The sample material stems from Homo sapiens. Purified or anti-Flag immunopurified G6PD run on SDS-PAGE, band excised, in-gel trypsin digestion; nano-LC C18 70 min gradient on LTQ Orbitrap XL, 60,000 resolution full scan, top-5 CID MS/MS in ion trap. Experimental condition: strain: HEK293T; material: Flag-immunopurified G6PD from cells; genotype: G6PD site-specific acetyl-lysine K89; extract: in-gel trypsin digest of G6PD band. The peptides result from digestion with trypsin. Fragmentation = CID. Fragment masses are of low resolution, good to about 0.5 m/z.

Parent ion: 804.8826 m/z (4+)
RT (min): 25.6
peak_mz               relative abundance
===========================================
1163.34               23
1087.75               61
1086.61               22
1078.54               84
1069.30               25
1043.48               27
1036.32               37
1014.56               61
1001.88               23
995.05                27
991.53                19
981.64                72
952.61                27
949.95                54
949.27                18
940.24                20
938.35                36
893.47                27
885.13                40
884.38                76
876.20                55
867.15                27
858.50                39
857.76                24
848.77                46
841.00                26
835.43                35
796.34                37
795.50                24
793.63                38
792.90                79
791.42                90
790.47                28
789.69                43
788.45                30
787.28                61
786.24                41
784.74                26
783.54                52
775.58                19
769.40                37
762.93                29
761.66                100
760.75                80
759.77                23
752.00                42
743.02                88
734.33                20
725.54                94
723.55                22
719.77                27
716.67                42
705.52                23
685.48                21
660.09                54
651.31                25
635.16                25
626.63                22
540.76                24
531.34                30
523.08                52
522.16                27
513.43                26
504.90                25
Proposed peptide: DVMQN[Deamidated]HLLQMLC[Carbamidomethyl]LVAMEKPASTNSDDVR
Assignment confidence: 40%
Alternatives: DVMQ[Deamidated]NHLLQMLC[Carbamidomethyl]LVAMEKPASTNSDDVR (35%); DVMQNHLLQ[Deamidated]MLC[Carbamidomethyl]LVAMEKPASTNSDDVR (15%)
The doubt is over which residue is modified.
Protein's organism: Homo sapiens
Ions assigned (top candidate): 531.34 [y(10)++]; 540.76 [b(9)++ or y(15)+++]; 705.52 [y(6)]; 743.02 [b(12)++]; 760.75 [y(14)++]; 775.58 [b(20)+++]; 793.63 [y(21)+++]; 848.77 [b(14)++]; 867.15 [y(16)++]; 884.38 [b(15)++]; 893.47 [y(8)]; 949.95 [b(16)++]; 952.61 [b(8)]; 1014.56 [b(17)++]; 1043.48 [y(10)-H2O]; 1069.30 [y(19)++]; 1078.54 [b(18)++]